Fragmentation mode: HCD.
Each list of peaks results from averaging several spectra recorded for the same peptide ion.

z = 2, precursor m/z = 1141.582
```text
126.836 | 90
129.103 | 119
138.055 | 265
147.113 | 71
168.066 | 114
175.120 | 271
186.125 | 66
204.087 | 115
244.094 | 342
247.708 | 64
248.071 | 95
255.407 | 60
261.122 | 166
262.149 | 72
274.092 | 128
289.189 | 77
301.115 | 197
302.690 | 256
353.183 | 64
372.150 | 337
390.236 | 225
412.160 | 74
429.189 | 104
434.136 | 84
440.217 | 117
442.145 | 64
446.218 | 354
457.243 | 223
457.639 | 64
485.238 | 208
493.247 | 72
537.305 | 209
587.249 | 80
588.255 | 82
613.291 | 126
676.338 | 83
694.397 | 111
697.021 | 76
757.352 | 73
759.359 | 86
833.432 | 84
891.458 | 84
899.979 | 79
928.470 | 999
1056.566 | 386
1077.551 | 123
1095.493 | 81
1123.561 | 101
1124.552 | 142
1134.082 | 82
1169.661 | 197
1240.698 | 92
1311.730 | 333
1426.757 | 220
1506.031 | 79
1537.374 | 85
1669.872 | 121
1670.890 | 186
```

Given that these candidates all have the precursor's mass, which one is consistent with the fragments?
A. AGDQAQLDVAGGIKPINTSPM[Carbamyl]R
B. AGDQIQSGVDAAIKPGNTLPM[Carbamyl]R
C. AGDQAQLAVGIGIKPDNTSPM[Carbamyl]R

B, i.e. AGDQIQSGVDAAIKPGNTLPM[Carbamyl]R. Ion types: b and y; matched: 5 for A, 15 for B and 5 for C.

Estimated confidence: 0.99
Matched peaks:
175.120 → y1+
244.094 → b3+
301.115 → internal-GDQ
372.150 → b4+
429.189 → y3-NH3+
446.218 → y3+
457.243 → a5+
485.238 → b5+
613.291 → b6+
757.352 → b8+
928.470 → y8+
1056.566 → y9+
1077.551 → y20++
1095.493 → b12-H2O+
1169.661 → y10+
1240.698 → y11+
1311.730 → y12+
1426.757 → y13+
1669.872 → y16+
1670.890 → y16+ iso1